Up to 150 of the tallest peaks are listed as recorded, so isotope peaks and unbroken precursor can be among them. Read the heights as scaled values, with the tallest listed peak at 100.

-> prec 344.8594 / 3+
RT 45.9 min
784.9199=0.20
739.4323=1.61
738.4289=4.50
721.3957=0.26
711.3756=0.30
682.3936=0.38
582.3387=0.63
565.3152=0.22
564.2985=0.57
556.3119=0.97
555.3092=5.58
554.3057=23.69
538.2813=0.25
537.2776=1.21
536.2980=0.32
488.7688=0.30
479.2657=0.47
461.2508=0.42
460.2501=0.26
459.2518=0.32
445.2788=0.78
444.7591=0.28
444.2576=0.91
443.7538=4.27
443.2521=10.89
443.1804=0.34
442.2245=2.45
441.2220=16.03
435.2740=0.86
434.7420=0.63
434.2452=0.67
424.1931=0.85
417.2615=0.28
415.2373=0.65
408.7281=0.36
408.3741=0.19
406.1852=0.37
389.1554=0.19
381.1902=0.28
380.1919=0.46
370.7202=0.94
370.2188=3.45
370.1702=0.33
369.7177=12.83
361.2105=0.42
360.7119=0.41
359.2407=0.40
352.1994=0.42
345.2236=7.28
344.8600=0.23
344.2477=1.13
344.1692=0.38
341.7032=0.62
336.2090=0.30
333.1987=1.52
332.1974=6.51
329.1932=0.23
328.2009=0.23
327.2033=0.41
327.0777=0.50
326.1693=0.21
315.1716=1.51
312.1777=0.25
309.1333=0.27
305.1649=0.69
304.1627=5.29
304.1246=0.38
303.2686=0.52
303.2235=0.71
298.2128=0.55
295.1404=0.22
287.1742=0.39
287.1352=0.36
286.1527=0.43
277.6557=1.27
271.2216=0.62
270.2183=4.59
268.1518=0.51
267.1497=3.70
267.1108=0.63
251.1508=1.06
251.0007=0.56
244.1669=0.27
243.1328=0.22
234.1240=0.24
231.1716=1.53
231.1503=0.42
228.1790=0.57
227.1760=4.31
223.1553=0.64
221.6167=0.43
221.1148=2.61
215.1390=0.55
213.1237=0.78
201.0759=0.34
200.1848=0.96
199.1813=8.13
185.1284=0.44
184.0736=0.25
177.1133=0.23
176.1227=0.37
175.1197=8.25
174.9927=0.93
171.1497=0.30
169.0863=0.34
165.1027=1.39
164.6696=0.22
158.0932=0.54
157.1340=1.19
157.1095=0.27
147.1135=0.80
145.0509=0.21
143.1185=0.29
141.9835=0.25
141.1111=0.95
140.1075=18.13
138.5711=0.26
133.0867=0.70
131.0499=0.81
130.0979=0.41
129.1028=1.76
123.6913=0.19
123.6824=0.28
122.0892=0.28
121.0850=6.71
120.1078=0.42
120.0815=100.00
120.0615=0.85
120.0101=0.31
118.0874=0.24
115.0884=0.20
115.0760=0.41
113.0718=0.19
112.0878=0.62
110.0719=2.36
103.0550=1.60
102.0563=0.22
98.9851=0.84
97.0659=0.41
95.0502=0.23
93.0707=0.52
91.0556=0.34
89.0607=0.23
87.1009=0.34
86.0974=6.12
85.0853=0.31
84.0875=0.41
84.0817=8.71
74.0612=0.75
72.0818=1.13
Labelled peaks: 120.0815 imm F | 554.3057 y4 | 441.2220 y3 | 369.7177 y5^2+ | 443.2521 y6^2+ | 175.1197 y1 | 121.0850 imm F isotope | 332.1974 int FK[Propionyl] | 86.0974 imm L/I | 555.3092 y4 isotope | 304.1627 y2 | 270.2183 int K[Propionyl]L-CO | 738.4289 y5 | 443.7538 y6^2+ isotope | 267.1497 a2 | 370.2188 y5^2+ isotope | 221.1148 y3^2+ | 442.2245 y3 isotope | 110.0719 imm H | 739.4323 y5 isotope | 333.1987 int FK[Propionyl] isotope | 277.6557 y4^2+ | 537.2776 y4-NH3 | 251.1508 int LH | 556.3119 y4 2nd isotope | 370.7202 y5^2+ 2nd isotope | 444.2576 y6^2+ 2nd isotope | 435.2740 int K[Propionyl]LH | 424.1931 y3-NH3 | 305.1649 y2 isotope | 434.2452 y6-H2O^2+ | 223.1553 int LH-CO | 267.1108 int HE | 582.3387 int FK[Propionyl]LH | 112.0878 imm R-NH3 | 271.2216 int K[Propionyl]L-CO isotope | 298.2128 int K[Propionyl]L | 158.0932 y1-NH3 | 268.1518 a2 isotope | 479.2657 b3 | 380.1919 int LHE | 221.6167 y3^2+ isotope | 286.1527 y2-H2O | 360.7119 y5-H2O^2+ | 176.1227 y1 isotope | 287.1352 y2-NH3 | 87.1009 imm L/I isotope | 536.2980 y4-H2O | 122.0892 imm F 2nd isotope | 444.7591 y6^2+ 3rd isotope | 157.1095 y1-H2O | 721.3957 y5-NH3 | 538.2813 y4-NH3 isotope | 344.8600 precursor^3+ | 102.0563 imm E
Call: FFK[Propionyl]LHER, 0.90
Modified residues: propionylation on K3
Formula: C50H73N13O11
Share of listed intensity explained: 73%
Bond coverage: 6 of 6
Observed mass: 1031.556 Da
Order taken from the database: none

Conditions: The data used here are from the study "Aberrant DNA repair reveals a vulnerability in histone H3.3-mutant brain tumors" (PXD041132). Sample origin: Homo sapiens. Total extracts run on SDS-PAGE; histone and SNAP-H3.3 bands excised, propionylated, trypsin digested, C8 StageTip cleaned; C18 nanoLC 50-min gradient, Q Exactive HF DDA top10. Experimental condition: strain: U2OS; material: cells (histone gel bands from total extract). Proteins were digested with trypsin. Instrument: Q Exactive HF; fragmentation: HCD.